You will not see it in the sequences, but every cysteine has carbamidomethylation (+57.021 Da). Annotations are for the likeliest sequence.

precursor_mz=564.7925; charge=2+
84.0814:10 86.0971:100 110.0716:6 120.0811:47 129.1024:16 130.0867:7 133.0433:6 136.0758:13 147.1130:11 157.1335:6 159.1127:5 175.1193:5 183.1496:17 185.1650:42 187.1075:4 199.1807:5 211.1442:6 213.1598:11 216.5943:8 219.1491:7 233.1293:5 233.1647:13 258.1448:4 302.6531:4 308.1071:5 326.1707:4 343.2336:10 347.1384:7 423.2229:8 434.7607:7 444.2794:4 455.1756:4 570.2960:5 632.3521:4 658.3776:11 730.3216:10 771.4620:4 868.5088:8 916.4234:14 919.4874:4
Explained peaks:
* 147.1130 = y1 +K
* 423.2229 = y3 +FE
* 570.2960 = y4 +F
* 730.3216 = y5 +C
* 916.4234 = y7 +SV
* 213.1598 = b2 +IV
* 129.1024 = y1-H2O
* 130.0867 = y1-NH3
* 258.1448 = y2-H2O
* 185.1650 = a2
* 159.1127 = internal VS-CO
* 187.1075 = internal VS
* 308.1071 = internal CF
* 347.1384 = internal SVC
* 455.1756 = internal CFF
* 84.0814 = Imm-K-NH3
* 86.0971 = Imm-L/I
* 120.0811 = Imm-F
* 133.0433 = Imm-C(cam)
Assignment: IVSVCFFEK
Confidence: 99%
Lower-ranked matches: none
Mods: only the fixed ones | Formula: C53H81N11O14S | Monoisotopic mass: 1127.5685 Da | Mass error: +1.7 ppm | Explained intensity: 68% | Bonds covered: 5 of 8 | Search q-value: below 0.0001 | Protein: Arp2/3 complex 41 kDa subunit (A0A068Y946) | Residues: 65-73 | Species: Echinococcus multilocularis | Precursor neutral mass: 1127.570 Da | Order taken from the database: I1-V2, S3-V4, F7-E8
Likely interfering peptide: FIPIDVTPVK/2 at m/z 564.84, with y3 343.2336, y4 444.2794, y6 658.3776, y7 771.4620, y8 868.5088

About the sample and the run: This sample is of Echinococcus multilocularis origin. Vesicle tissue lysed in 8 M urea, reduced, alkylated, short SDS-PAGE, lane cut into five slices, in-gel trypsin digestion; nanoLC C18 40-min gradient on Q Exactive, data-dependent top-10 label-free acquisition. The sample: material: metacestode vesicle tissue; method: nanoLC C18, Q Exactive, data-dependent label-free. Cleavage enzyme: trypsin. Fragmentation was done with HCD.